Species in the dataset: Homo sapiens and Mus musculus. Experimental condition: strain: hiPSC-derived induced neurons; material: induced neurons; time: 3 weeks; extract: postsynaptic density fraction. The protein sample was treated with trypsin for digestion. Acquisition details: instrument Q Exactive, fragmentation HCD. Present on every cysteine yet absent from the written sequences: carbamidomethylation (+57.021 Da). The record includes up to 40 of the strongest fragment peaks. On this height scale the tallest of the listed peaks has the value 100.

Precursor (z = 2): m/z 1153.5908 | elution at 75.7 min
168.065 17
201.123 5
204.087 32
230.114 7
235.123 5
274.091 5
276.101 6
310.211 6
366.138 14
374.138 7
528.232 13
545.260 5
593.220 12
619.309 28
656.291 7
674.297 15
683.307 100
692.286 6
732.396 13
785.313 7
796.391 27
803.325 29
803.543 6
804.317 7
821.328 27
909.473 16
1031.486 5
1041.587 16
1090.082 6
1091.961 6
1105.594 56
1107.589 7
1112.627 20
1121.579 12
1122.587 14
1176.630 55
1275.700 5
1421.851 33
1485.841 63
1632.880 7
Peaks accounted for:
683.307,y5
1485.841,y13
1105.594,y9
1176.630,y10
803.325,b7-18
619.309,y5-64
796.391,y6
821.328,b7
1112.627,y10-64
909.473,y7
674.297,b6
528.232,b5-18
732.396,y6-64
1121.579,precursor-64^2
374.138,int PEM(+15.99)
230.114,int TQ
656.291,b6-18
1632.880,y14
276.101,int QM(+15.99)
310.211,int PLV
1275.700,y11
201.123,a2
Potential peptides:
- EVTDTQM(+15.99)PLVAPVILPEM(+15.99)YK 90%
Modified residues: oxidation on M7 and oxidation on M18
Theoretical neutral mass: 2305.1586 Da
Precursor error: +3.7 ppm
Explained intensity: 72%
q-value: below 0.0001
Residues whose order the peaks leave open: E1-Q6, P8-L9, P12-V13, P16-K20